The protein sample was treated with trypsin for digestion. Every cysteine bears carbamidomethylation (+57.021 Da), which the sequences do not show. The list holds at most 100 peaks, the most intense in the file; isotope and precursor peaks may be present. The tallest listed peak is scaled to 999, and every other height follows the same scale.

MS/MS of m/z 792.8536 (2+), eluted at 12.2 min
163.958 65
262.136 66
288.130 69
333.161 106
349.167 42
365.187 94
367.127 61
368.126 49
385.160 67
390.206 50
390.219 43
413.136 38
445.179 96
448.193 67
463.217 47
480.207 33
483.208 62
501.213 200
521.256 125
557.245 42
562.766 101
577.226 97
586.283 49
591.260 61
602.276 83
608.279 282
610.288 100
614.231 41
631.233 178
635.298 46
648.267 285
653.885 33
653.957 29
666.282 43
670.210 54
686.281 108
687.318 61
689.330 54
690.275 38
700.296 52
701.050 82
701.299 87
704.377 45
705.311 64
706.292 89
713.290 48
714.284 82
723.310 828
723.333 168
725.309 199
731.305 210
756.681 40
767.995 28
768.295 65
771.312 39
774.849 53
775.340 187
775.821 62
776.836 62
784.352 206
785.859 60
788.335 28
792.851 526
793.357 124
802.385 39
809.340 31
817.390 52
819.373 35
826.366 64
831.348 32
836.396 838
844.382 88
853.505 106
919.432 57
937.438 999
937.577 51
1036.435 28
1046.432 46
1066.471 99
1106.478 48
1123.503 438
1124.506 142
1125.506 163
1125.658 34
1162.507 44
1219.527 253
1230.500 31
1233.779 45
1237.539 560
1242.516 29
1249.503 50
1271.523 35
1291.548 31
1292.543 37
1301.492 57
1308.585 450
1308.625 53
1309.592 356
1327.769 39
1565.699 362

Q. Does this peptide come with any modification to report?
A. No, nothing to report.

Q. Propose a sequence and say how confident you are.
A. {"EFANGETLDSMSQR": "confident"}

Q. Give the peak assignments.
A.
y3+ 390.206
y4+ 521.256
y5+ 608.279
y6+ 723.310
y7+ 836.396
y8+ 937.438
y9+ 1066.471
y10+ 1123.503
y11+ 1237.539
y12+ 1308.585
b6+ 648.267
y5-NH3+ 591.260
y6-H2O+ 705.311
y6-NH3+ 706.292
y7-NH3+ 819.373
y8-H2O+ 919.432
y10-NH3+ 1106.478
y11-H2O+ 1219.527
y12-NH3+ 1291.548
b4-NH3+ 445.179
b5-H2O+ 501.213
b6-NH3+ 631.233
b7-H2O+ 731.305
b8-H2O+ 844.382
b10-H2O+ 1046.432
parent-NH3++ 784.352
parent++ 792.851
parent++ iso1 793.357
y10+ iso1 1124.506
y10+ iso2 1125.506
y12-NH3+ iso1 1292.543
y12+ iso1 1309.592